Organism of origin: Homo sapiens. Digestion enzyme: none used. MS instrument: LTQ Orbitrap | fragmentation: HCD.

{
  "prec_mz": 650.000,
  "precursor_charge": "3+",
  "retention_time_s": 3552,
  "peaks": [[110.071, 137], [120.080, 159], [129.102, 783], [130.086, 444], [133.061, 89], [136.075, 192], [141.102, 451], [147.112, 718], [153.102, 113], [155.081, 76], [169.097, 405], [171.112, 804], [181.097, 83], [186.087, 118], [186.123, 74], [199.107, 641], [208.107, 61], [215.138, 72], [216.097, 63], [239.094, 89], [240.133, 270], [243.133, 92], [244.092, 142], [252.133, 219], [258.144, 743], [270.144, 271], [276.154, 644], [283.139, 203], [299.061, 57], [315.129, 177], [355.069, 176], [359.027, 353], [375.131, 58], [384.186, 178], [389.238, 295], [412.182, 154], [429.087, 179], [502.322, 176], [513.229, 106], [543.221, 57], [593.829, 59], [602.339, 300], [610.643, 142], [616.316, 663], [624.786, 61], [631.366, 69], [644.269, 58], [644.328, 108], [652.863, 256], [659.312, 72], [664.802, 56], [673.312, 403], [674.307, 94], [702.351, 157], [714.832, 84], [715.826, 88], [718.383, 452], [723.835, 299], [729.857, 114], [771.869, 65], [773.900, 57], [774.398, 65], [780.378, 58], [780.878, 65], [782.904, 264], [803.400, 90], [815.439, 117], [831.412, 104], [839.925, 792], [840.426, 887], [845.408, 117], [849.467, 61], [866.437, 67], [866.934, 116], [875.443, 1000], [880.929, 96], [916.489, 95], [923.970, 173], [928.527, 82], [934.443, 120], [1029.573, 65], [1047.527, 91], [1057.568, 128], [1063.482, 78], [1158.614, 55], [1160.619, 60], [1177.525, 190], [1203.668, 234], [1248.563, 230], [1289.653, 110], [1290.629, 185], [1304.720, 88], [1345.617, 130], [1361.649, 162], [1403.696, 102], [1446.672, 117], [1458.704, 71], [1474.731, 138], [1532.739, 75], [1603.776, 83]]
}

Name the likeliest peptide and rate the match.
#1 TPANEMTPTRFAEIIEK [99%]

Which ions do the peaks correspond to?
immonium F: 120.08
y1-H2O: 129.10
y1-NH3: 130.09
internal-PA-CO: 141.10
y1: 147.11
internal-PA: 169.10
a2: 171.11
b2-H2O: 181.10
internal-AN: 186.09
b2: 199.11
internal-EI-CO: 215.14
internal-NE-CO: 216.10
internal-EI: 243.13
internal-NE: 244.09
b3-H2O: 252.13
y2-H2O: 258.14
b3: 270.14
y2: 276.15
internal-PAN: 283.14
internal-ANE: 315.13
internal-NEM: 375.13
b4: 384.19
y3: 389.24
internal-PANE: 412.18
y4: 502.32
b5: 513.23
internal-PANEM: 543.22
y10-NH3(2+): 593.83
y10(2+): 602.34
y16(3+): 616.32
y5: 631.37
b6: 644.27
parent-NH3(3+): 644.33
y11(2+): 652.86
b12(2+): 659.31
internal-PTRFAE: 702.35
b13-H2O(2+): 714.83
y12(2+): 718.38
b13(2+): 723.84
b14-NH3(2+): 771.87
y13-H2O(2+): 773.90
y13-H2O(2+) isotope: 774.40
b14(2+): 780.38
b14(2+) isotope: 780.88
y13(2+): 782.90
y14-NH3(2+): 831.41
y14(2+): 839.93
y14(2+) isotope: 840.43
y7: 849.47
y15-H2O(2+): 866.44
y15-NH3(2+): 866.93
y15(2+): 875.44
y16(2+): 923.97
y10: 1203.67
y11: 1304.72
b13: 1446.67